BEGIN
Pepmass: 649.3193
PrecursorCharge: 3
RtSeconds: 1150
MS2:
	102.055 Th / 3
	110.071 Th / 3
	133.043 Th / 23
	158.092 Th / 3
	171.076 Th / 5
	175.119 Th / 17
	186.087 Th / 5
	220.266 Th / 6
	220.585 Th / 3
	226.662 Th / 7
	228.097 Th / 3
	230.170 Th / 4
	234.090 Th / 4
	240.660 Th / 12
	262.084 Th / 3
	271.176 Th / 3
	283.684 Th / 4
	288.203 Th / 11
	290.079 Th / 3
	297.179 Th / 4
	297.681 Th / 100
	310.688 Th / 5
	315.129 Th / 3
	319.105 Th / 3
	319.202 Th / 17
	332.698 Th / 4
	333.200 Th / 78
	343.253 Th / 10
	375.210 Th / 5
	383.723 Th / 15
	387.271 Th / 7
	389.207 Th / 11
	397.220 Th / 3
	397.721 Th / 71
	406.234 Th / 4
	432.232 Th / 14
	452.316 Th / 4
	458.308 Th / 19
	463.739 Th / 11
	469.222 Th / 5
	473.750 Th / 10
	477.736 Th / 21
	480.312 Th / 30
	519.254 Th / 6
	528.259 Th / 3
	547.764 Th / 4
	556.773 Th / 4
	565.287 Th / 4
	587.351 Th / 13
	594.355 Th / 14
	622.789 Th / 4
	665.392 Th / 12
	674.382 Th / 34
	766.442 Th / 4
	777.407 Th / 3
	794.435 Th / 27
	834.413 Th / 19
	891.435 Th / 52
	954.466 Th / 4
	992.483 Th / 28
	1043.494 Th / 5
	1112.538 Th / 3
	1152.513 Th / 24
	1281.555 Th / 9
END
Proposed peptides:
1) [TMT6plex]-LHNAEC[Carbamidomethyl]TGC[Carbamidomethyl]SEAVLR (prob. 99%)
Chemical formula: C76[13C]4H133N24[15N]O27S2; Matched intensity: 84%; Observed mass: 1944.936 Da
Ions assigned: 102.055 -> imm. E, 110.071 -> imm. H, 133.043 -> imm. C(cam), 158.092 -> y1-NH3, 175.119 -> y1, 186.087 -> internal NA, 230.170 -> whole tag, 234.090 -> internal C[Carbamidomethyl]T-CO, 240.660 -> b2^2, 262.084 -> internal C[Carbamidomethyl]T, 271.176 -> y2-NH3, 288.203 -> y2, 290.079 -> internal EC[Carbamidomethyl], 297.681 -> b3^2, 315.129 -> internal NAE, 319.105 -> internal C[Carbamidomethyl]TG, 333.200 -> b4^2, 343.253 -> b1, 387.271 -> y3, 389.207 -> b5-NH3^2, 397.721 -> b5^2, 452.316 -> a2, 458.308 -> y4, 469.222 -> b6-NH3^2, 477.736 -> b6^2, 480.312 -> b2, 519.254 -> b7-H2O^2, 528.259 -> b7^2, 547.764 -> b8-H2O^2, 556.773 -> b8^2, 587.351 -> y5, 594.355 -> b3, 665.392 -> b4, 674.382 -> y6, 766.442 -> a5, 777.407 -> b5-NH3, 794.435 -> b5, 834.413 -> y7, 891.435 -> y8, 954.466 -> b6, 992.483 -> y9, 1112.538 -> b8, 1152.513 -> y10, 1281.555 -> y11

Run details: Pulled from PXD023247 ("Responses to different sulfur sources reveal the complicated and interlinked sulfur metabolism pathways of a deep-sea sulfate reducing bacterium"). The sample was sourced from Oceanidesulfovibrio marinus. The protein sample was treated with trypsin for digestion. Spectra from Q Exactive Plus, fragmentation method HCD.